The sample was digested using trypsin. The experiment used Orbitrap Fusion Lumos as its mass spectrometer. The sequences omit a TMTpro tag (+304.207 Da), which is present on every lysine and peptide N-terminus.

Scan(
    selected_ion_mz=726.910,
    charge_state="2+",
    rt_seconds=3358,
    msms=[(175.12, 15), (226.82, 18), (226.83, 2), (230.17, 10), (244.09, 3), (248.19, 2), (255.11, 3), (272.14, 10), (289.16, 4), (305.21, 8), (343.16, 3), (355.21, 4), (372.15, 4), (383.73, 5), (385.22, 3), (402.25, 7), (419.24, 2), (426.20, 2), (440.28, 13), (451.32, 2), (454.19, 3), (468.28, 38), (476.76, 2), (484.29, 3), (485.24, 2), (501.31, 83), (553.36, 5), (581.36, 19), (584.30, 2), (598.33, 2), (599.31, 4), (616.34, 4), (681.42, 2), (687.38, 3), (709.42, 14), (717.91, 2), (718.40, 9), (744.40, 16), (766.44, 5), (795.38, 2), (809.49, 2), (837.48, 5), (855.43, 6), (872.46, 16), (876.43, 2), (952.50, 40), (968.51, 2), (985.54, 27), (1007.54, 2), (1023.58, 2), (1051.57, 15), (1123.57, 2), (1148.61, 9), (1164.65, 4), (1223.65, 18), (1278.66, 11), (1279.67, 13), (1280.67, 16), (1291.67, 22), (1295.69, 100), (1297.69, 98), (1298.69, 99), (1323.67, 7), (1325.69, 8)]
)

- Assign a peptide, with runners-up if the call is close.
  YIQGADVINR 99%

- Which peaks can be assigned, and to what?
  {"175.12": "y1", "244.09": "int GAD", "272.14": "y2-NH3", "289.16": "y2", "305.21": "cleaved tag", "343.16": "int GADV", "372.15": "int QGAD", "385.22": "y3-NH3", "402.25": "y3", "440.28": "a1", "468.28": "b1", "484.29": "y4-NH3", "501.31": "y4", "553.36": "a2", "581.36": "b2", "598.33": "y5-H2O", "599.31": "y5-NH3", "616.34": "y5", "681.42": "a3", "687.38": "y6", "709.42": "b3", "718.40": "prec-NH3 2+", "744.40": "y7", "766.44": "b4", "809.49": "a5", "837.48": "b5", "855.43": "y8-NH3", "872.46": "y8", "952.50": "b6", "968.51": "y9-NH3", "985.54": "y9", "1023.58": "a7", "1051.57": "b7", "1164.65": "b8"}

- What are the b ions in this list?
  b1, b2, b3, b4, b5, b6, b7 and b8.

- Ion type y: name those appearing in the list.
  y1, y2, y3, y4, y5, y6, y7, y8 and y9.

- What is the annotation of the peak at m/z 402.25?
  Assignment for m/z 402.25: y3, i.e. the last 3 residues (INR), charge 1+.

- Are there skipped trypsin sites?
  No missed cleavages.